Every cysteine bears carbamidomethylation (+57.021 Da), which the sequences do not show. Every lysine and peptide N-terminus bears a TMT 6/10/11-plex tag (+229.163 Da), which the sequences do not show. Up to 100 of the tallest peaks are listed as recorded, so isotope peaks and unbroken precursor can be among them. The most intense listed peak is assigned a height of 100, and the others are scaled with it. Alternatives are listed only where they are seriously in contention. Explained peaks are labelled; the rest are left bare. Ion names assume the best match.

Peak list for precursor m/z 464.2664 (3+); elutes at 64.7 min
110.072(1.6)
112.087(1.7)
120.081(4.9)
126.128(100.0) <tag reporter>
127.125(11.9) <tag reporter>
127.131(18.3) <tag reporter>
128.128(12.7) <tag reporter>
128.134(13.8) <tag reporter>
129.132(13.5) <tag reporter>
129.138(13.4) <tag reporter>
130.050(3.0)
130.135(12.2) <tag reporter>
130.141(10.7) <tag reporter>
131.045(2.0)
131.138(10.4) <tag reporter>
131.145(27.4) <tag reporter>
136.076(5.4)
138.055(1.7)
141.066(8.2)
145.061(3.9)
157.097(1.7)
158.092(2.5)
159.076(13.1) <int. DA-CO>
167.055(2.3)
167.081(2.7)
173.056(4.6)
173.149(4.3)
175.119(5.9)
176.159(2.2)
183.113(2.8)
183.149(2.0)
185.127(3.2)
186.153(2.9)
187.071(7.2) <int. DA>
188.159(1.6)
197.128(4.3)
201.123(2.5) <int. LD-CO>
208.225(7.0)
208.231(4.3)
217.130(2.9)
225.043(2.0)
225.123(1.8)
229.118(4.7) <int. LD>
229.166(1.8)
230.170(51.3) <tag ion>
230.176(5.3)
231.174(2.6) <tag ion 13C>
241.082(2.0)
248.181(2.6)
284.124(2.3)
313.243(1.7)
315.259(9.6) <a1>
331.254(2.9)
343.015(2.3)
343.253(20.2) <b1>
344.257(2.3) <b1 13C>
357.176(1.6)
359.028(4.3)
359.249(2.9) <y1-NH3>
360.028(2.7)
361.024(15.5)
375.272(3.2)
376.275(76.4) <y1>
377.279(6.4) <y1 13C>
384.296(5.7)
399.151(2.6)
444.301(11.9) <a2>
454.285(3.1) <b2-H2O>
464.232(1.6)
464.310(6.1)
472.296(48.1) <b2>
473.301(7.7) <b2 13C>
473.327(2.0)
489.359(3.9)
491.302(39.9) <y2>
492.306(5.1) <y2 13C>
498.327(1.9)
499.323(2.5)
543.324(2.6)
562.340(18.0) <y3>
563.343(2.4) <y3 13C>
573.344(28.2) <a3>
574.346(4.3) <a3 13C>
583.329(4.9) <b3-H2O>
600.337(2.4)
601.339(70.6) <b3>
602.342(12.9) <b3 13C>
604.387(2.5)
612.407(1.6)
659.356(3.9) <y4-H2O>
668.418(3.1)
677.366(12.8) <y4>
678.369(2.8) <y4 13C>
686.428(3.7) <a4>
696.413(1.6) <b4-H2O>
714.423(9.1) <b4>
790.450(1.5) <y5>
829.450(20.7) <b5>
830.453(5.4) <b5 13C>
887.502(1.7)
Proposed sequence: LEELDADK
Confidence: 99%
Modifications: only the fixed ones
Formula: C55[13C]8H105N11[15N]2O21
Theoretical neutral mass: 1389.7757 Da
Mass error: +1.2 ppm
Cleavages seen: 7 of 7
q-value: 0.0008
Protein match: ATP-binding cassette sub-family F member 2 (ABCF2, Q9UG63)
Location: 196-203
Taxon: Homo sapiens
Residues whose order the peaks leave open: none

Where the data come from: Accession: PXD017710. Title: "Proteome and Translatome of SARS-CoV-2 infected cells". Organism of origin: Homo sapiens. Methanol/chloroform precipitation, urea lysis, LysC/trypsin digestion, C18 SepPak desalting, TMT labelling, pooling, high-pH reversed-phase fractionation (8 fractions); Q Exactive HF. Recorded for this sample: run type: fraction series; material: cells; fraction: 1. The sample was digested using trypsin. Fragmentation: HCD; instrument: Q Exactive HF.